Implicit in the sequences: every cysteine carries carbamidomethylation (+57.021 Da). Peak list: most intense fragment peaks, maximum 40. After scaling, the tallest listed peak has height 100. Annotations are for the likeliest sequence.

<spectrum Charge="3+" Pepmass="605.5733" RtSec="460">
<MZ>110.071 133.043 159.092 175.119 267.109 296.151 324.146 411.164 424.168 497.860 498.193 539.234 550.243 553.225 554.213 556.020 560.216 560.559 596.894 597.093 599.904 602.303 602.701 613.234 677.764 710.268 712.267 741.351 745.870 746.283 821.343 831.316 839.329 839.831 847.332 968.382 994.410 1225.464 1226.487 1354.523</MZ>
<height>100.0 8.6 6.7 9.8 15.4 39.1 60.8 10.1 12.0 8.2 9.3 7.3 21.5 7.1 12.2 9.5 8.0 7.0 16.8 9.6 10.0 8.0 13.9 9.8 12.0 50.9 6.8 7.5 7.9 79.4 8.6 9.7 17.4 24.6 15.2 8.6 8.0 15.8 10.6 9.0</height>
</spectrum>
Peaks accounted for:
y1	175.119
y4	550.243
y5	710.268
y6	847.332
y6 2+	424.168
y7	994.410
y9	1225.464
y9 2+	613.234
y10	1354.523
y10 2+	677.764
y11 2+	746.283
y11 3+	497.860
y12 2+	839.329
b2	324.146
b6 2+	411.164
b7	968.382
b8 2+	553.225
y4-NH3 2+	267.109
a2	296.151
precursor-NH3 3+	599.904
imm(H)	110.071
imm(C(cam))	133.043
imm(W)	159.092
y11 3+ iso1	498.193
y12 2+ iso1	839.831
Proposed peptides:
  HWHEACFHCSQCR: firm
PTMs: only the fixed ones
Calculated monoisotopic mass: 1813.6984 Da
Bonds covered: 9 of 12
Protein: Four and a half LIM domains protein 2 (FHL2, Q14192)
Position in protein: 60-72
Protein's organism: Homo sapiens
Observed mass: 1813.698 Da
Residues whose order the peaks leave open: A5-C6, S10-C12

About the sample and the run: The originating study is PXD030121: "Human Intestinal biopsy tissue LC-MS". Sampled organism(s): Homo sapiens. Recorded for this sample: material: colon biopsy tissue; clinical group: severe ulcerative colitis; treatment: none (no infliximab history). Digestion was done with trypsin. Acquired on Orbitrap Exploris 480 with HCD.